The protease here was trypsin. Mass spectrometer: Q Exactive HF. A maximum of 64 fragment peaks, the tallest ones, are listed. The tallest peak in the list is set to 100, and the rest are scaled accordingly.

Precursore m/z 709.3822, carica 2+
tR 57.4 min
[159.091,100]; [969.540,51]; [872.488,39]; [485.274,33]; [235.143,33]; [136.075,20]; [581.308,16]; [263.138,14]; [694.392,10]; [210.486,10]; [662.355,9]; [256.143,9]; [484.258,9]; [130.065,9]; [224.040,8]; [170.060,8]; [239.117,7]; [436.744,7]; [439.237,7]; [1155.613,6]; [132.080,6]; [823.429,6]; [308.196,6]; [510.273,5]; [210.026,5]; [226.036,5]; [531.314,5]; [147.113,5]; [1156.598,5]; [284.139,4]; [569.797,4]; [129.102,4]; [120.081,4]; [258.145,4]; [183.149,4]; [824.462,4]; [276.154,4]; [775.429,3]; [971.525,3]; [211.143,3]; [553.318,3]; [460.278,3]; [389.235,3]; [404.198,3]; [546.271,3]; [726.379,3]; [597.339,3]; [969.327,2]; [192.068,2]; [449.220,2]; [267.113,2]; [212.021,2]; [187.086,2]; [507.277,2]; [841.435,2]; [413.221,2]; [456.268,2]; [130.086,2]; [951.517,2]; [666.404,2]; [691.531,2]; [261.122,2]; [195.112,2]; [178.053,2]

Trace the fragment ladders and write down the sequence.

Precursor m/z 709.3822 at 2+ works out to 1416.750 Da neutral mass.

We read the y series from the C-terminus, starting from water plus a proton (19.018):
y1 147.113: +128.095 = K
y2 276.154: +129.041 = E
y3 389.235: +113.081 = L/I
y4 460.278: +71.043 = A
y5 531.314: +71.036 = A
y6 662.355: +131.041 = M
y7 775.429: +113.074 = L/I
y8 872.488: +97.059 = P
y9 969.540: +97.052 = P
y10 1155.613: +186.073 = W
How far from the last y ion to MH+? 262.14 = a gap that could be V + Y

From the N-terminus, the b series, with one proton (1.007) as its origin:
b2 263.138: +262.131 = a gap that could be V + Y
b3 449.220: +186.082 = W
b4 546.271: +97.051 = P

Combined: [gap 262.131]WPPLMAALEK. These steps give only the mass of each gap. Any L could be I.

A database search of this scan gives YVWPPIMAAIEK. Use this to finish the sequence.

The gap of 262.131 is YV, calculated 262.132.
The whole peptide comes to 1416.748 Da, against 1416.750 measured.

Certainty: 0.99
Labelled peaks: 129.102 (y1-H2O) | 130.086 (y1-NH3) | 136.075 (imm. Y) | 147.113 (y1) | 159.091 (imm. W) | 183.149 (internal PI-CO) | 195.112 (internal PP) | 211.143 (internal PI) | 235.143 (a2) | 256.143 (internal WP-CO) | 258.145 (y2-H2O) | 263.138 (b2) | 276.154 (y2) | 284.139 (internal WP) | 308.196 (internal PPI) | 389.235 (y3) | 413.221 (internal PIMA) | 436.744 (y8 2+) | 439.237 (internal PPIM) | 449.220 (b3) | 460.278 (y4) | 484.258 (internal PIMAA) | 485.274 (y9 2+) | 510.273 (internal PPIMA) | 531.314 (y5) | 546.271 (b4) | 569.797 (y10-NH3 2+) | 581.308 (internal PPIMAA) | 597.339 (internal PIMAAI) | 662.355 (y6) | 775.429 (y7) | 872.488 (y8) | 951.517 (y9-H2O) | 969.540 (y9) | 1155.613 (y10)